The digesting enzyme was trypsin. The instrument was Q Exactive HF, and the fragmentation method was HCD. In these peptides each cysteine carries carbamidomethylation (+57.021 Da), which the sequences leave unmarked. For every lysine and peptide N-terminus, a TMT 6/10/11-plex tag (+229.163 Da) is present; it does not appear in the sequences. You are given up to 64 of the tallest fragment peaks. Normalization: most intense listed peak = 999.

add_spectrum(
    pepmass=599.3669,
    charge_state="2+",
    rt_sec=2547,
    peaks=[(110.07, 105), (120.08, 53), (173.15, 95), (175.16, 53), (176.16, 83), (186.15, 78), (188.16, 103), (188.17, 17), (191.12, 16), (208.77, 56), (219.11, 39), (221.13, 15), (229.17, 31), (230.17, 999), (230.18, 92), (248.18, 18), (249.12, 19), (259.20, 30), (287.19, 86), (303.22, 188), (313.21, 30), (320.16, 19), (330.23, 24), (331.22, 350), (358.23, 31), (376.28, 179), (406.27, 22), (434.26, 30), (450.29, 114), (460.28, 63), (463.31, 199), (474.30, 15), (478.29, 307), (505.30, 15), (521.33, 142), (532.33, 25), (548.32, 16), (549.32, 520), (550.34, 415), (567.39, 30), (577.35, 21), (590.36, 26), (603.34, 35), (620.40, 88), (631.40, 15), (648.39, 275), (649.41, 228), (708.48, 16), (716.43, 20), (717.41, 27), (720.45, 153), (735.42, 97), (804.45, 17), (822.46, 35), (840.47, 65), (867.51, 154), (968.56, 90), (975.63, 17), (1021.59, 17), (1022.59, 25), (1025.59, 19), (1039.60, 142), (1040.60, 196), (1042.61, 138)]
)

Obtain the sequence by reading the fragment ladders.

Precursor neutral mass is 1196.719 Da (m/z 599.3669, charge state 2+).

In the y series, reading runs from the C-terminus and begins at water plus a proton (19.018):
y1 376.28: +357.26 = K(+229.16)
y2 463.31: +87.03 = S
y3 550.34: +87.03 = S
y4 649.41: +99.07 = V
y5 720.45: +71.04 = A
y6 867.51: +147.06 = F
Delta (MH+ - last y): 330.22 = T with the terminal +229.16

Take a proton (1.007) as the start and read the b series from the N-terminus:
b1 331.22: +330.21 = T with the terminal +229.16
b2 478.29: +147.07 = F
b3 549.32: +71.03 = A
b4 648.39: +99.07 = V
b5 735.42: +87.03 = S
b6 822.46: +87.04 = S
MH+ - H2O - last b ion: 357.26 = K(+229.16)

The match is TFAVSSK (calculated mass 1196.717 Da).

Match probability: 99%
What each peak is: 120.08 = imm F; 191.12 = int(FA-CO); 219.11 = int(FA); 230.17 = cleaved tag; 303.22 = a1; 331.22 = b1; 376.28 = y1; 434.26 = y6^2; 450.29 = a2; 460.28 = b2-H2O; 463.31 = y2; 478.29 = b2; 521.33 = a3; 532.33 = y3-H2O; 549.32 = b3; 550.34 = y3; 590.36 = precursor-H2O^2; 620.40 = a4; 631.40 = y4-H2O; 648.39 = b4; 649.41 = y4; 717.41 = b5-H2O; 720.45 = y5; 735.42 = b5; 804.45 = b6-H2O; 822.46 = b6; 867.51 = y6